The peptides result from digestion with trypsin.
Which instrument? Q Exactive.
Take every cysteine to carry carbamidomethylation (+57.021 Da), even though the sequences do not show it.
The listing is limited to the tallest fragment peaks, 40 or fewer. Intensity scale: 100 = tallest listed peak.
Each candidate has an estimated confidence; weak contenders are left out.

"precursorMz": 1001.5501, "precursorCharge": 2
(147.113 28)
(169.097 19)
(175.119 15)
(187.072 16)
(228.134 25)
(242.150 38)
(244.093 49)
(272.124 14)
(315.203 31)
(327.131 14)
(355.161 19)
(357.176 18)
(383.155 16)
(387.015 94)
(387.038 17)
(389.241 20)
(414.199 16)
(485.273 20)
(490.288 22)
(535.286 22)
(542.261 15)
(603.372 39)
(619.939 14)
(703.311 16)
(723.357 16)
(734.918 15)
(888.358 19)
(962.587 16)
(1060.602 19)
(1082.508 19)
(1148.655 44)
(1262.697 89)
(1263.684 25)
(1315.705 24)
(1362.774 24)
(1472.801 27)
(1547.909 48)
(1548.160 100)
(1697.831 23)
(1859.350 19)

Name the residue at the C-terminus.
K = lysine.

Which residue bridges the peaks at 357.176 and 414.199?
A residue mass of 57.021, that of glycine (G), matches the observed gap of 57.023.

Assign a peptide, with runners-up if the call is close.
LQDGVQVNADLFVLTLEK (confident, 99%)

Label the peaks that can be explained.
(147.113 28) y1
(169.097 19) unassigned
(175.119 15) unassigned
(187.072 16) unassigned
(228.134 25) unassigned
(242.150 38) b2
(244.093 49) unassigned
(272.124 14) internal-DGV
(315.203 31) unassigned
(327.131 14) unassigned
(355.161 19) unassigned
(357.176 18) b3
(383.155 16) unassigned
(387.015 94) unassigned
(387.038 17) unassigned
(389.241 20) y3
(414.199 16) b4
(485.273 20) unassigned
(490.288 22) y4
(535.286 22) unassigned
(542.261 15) unassigned
(603.372 39) y5
(619.939 14) unassigned
(703.311 16) unassigned
(723.357 16) unassigned
(734.918 15) unassigned
(888.358 19) unassigned
(962.587 16) y8
(1060.602 19) y9-NH3
(1082.508 19) unassigned
(1148.655 44) y10
(1262.697 89) y11
(1263.684 25) unassigned
(1315.705 24) unassigned
(1362.774 24) unassigned
(1472.801 27) y13-NH3
(1547.909 48) unassigned
(1548.160 100) unassigned
(1697.831 23) unassigned
(1859.350 19) unassigned

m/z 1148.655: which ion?
The annotation at m/z 1148.655 is y10, which stands for the last 10 residues (ADLFVLTLEK), charge 1+.

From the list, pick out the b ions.
b2, b3 and b4.

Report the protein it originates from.
Lipoprotein (TPHV1_290003, A0A0B7GZJ0, Treponema phagedenis), residues 190 to 207 (shared; other genes: 1).

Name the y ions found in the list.
y1, y3, y4, y5, y8, y10 and y11.